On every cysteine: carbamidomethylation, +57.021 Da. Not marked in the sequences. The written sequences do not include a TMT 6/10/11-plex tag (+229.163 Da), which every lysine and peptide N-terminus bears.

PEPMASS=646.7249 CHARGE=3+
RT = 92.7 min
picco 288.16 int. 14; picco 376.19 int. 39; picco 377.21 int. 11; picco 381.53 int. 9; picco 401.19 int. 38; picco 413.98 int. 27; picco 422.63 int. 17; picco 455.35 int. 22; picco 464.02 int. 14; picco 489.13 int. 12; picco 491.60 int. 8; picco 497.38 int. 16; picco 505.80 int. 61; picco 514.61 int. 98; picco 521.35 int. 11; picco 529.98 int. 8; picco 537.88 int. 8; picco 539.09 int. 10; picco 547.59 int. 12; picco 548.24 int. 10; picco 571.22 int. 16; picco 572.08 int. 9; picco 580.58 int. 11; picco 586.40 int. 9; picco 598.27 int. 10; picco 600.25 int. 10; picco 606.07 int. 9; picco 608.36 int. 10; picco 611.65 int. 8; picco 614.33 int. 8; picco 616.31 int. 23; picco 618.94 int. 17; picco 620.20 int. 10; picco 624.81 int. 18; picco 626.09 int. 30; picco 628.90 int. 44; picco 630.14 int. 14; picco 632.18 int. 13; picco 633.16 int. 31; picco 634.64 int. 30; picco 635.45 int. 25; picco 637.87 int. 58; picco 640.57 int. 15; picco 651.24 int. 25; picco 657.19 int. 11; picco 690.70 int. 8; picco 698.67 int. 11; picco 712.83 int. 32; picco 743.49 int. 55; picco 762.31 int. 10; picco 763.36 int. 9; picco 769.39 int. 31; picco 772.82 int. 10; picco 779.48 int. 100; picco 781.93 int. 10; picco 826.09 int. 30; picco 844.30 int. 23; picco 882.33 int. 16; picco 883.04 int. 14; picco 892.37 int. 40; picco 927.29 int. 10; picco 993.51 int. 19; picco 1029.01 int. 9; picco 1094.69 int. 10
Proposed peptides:
* AITEVTTTLQHILIR (confidence 99%)
Mods: only the fixed ones
Error: +0.8 ppm
Matched intensity: 41%
Bonds covered: 9 of 14
Protein: FERM, ARHGEF and pleckstrin domain-containing protein 2 (FARP2, O94887)
Position in protein: 715-729
Protein's organism: Homo sapiens
Neutral mass: 1937.153 Da
Stretches of unproven order: A1-V5, H11-I12
Peak annotations:
779.48 → y6
514.61 → b8-H2O(2+) or y4
743.49 → b5
892.37 → y7
401.19 → y3
712.83 → b11(2+) or y12(2+)
769.39 → b12(2+)
826.09 → b13(2+)
651.24 → y5
844.30 → b6
993.51 → y8
882.33 → b14(2+)
288.16 → y2
580.58 → b9(2+)
598.27 → y10(2+)
548.24 → y9(2+)
1094.69 → y9

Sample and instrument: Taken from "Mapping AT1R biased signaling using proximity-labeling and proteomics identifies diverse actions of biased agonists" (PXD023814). The sample was sourced from Homo sapiens. Sample details: material: cells (streptavidin-enriched proximity-labeled proteins); genotype: doxycycline-inducible AT1R-APEX overexpression; extract: biotin-streptavidin enrichment; method: TMT multiplexed labeling, Orbitrap. Digestion of the proteins employed trypsin. Precursor fragmentation: CID. Expect fragment mass errors of up to 0.5 m/z.